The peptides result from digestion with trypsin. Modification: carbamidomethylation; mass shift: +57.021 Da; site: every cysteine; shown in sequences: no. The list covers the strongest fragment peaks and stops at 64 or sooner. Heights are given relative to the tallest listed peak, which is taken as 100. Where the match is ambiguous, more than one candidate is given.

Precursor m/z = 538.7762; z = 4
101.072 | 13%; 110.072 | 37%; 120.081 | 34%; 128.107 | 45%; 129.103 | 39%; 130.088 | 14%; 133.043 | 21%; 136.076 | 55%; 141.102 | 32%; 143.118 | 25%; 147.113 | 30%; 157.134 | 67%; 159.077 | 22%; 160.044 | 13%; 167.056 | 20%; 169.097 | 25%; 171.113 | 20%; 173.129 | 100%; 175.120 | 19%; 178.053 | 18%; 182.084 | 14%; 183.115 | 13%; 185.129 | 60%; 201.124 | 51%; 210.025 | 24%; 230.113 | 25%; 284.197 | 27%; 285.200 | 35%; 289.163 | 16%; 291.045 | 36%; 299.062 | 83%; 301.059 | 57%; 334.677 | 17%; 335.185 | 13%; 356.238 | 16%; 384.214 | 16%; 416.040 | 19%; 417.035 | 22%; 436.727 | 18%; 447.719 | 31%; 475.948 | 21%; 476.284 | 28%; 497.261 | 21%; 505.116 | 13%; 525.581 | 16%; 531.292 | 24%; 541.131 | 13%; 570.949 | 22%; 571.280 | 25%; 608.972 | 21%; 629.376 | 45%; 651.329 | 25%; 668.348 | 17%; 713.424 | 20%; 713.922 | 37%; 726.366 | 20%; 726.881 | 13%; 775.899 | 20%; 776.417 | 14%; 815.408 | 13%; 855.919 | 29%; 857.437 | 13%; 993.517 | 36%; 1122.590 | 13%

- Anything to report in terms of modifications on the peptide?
  No, nothing to report.

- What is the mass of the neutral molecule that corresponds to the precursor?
  2151.076 Da, the result of (m/z minus 1.00728) times 4.

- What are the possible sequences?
  VTGAICVNSKEPEVHLENR
Certainty: 0.99

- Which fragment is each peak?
  110.072 is immonium H; 133.043 is immonium C(cam); 173.129 is a(2); 175.120 is y(1); 183.115 is b(2)-18; 201.124 is b(2); 230.113 is internal TGA; 289.163 is y(2); 334.677 is y(5)(2+); 384.214 is y(6)(2+); 497.261 is y(8)(2+); 531.292 is y(4); 570.949 is y(14)(3+); 571.280 is b(11)-18(2+); 651.329 is y(17)(3+); 668.348 is y(5); 726.366 is y(12)(2+); 775.899 is y(13)(2+); 815.408 is b(8); 855.919 is y(14)(2+); 993.517 is y(8)

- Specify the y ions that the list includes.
  y1, y2, y4, y5, y6, y8, y12, y13, y14 and y17.

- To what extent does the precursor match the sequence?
  The calculated value is m/z 538.7758, and the resulting error is +0.7 ppm.

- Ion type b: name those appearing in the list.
  b2 and b8.